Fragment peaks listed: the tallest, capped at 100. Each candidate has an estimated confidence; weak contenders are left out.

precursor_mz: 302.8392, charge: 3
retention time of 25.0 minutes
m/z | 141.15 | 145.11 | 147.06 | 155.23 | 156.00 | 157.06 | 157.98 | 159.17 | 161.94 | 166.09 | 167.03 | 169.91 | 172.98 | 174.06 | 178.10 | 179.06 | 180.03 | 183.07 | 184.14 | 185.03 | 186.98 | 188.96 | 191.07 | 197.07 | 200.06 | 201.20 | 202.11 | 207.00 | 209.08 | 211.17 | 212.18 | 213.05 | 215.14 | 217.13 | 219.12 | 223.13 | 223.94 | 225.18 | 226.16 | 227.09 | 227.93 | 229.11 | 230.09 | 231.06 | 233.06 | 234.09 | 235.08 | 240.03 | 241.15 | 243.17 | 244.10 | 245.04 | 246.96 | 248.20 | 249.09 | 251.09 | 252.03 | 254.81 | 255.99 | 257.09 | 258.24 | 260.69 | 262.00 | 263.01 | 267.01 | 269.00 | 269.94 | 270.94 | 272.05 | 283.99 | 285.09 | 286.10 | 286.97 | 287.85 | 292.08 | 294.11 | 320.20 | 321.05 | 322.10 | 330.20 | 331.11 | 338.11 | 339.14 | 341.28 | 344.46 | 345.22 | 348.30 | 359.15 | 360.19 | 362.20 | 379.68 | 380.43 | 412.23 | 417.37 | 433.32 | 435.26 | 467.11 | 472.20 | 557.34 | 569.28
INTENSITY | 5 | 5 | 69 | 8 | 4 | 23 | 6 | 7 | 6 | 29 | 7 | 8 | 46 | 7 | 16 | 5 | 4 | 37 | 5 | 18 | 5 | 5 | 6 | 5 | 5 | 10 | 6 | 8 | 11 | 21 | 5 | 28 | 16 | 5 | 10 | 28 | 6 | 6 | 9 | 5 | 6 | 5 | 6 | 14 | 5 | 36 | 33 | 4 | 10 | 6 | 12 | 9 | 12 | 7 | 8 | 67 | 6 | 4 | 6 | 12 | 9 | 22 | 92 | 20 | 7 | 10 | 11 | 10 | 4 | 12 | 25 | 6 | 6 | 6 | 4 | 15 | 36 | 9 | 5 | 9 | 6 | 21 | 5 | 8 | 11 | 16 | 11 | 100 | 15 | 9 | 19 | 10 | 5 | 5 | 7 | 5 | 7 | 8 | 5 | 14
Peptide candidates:
1) SLHPLPDK (0.99)
Calculated monoisotopic mass: 905.4971 Da
Mass error: -1.4 ppm
Intensity explained: 34%
Bonds covered: 6 of 7
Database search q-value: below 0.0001
Organism: Filifactor alocis
Measured neutral mass: 905.496 Da
Order not fixed by the main ion series: S1-L2
Identified fragments: 147.06 [y1] | 262.00 [y2] | 359.15 [y3] | 472.20 [y4] | 569.28 [y5] | 285.09 [y5++] | 201.20 [b2] | 338.11 [b3] | 435.26 [b4] | 183.07 [b2-H2O] | 320.20 [b3-H2O] | 172.98 [a2] | 360.19 [y3 isotope]

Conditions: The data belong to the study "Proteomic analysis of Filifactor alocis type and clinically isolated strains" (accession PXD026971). The sample was sourced from Filifactor alocis. Experimental condition: material: cells; medium: fastidious anaerobe agar; time: 3 days; extract: tryptic digest (PreOmics iST). For digestion, trypsin was used. MS instrument: Orbitrap Fusion | fragmentation: HCD. Fragments were measured at unit resolution, so match them within 0.5 m/z.